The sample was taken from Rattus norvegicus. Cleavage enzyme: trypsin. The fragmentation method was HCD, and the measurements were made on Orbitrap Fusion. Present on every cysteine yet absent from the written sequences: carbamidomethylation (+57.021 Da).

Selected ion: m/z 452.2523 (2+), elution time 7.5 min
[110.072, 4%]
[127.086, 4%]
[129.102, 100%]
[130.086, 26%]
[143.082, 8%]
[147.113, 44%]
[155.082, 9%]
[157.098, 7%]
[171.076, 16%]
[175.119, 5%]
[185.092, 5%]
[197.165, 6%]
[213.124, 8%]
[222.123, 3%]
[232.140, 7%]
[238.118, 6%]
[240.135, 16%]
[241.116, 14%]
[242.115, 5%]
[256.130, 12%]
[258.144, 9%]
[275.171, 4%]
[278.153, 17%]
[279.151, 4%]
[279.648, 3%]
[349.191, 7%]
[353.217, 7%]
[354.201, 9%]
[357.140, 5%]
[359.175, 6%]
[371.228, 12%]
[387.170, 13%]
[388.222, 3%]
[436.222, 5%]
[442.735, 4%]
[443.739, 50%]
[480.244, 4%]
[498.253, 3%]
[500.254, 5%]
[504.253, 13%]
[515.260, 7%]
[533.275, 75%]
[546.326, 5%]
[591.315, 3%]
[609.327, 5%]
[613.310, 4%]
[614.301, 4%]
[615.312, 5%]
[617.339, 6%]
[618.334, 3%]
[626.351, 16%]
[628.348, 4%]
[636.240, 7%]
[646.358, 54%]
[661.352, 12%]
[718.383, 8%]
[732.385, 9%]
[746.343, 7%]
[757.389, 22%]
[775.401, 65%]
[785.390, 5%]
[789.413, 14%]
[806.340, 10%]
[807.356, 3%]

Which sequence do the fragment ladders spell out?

Precursor: m/z 452.2523; charge: 2+; neutral mass: 902.490 Da.

y ladder from the C-terminus, baseline water + proton = 19.018:
y1 147.113: +128.095 = K
y2 278.153: +131.040 = M
y3 349.191: +71.038 = A
y4 436.222: +87.031 = S
y5 533.275: +97.053 = P
y6 646.358: +113.083 = L/I
y7 775.401: +129.043 = E
MH+ exceeds the last y ion by 128.10, corresponding to K

b series | from N-terminus | start H+ (1.007):
b2 258.144: +257.137 = tentatively E + K, or R + T, order unknown
b3 371.228: +113.084 = L/I
b? 626.351: +255.123 = residues not identified by this step
b? 757.389: +131.038 = M
Last b ion to MH+ minus water: 128.10 = K

The match is the peptide KELPSAMK. Its calculated mass is 902.490 Da. The mass differences alone cannot distinguish L from I.

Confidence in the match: secure, 99%
Fragment assignments:
y1-18: 129.10
y1-17: 130.09
y1: 147.11
internal-PS-28: 157.10
internal-PS: 185.09
internal-PSA-18: 238.12
b2-18: 240.14
b2-17: 241.12
internal-PSA: 256.13
b2: 258.14
y2: 278.15
y3: 349.19
b3-18: 353.22
b3-17: 354.20
b3: 371.23
internal-PSAM: 387.17
y4: 436.22
p-17^2+: 443.74
y5-18: 515.26
y5: 533.28
b6-17: 609.33
b6: 626.35
y6-18: 628.35
y6: 646.36
b7: 757.39
y7: 775.40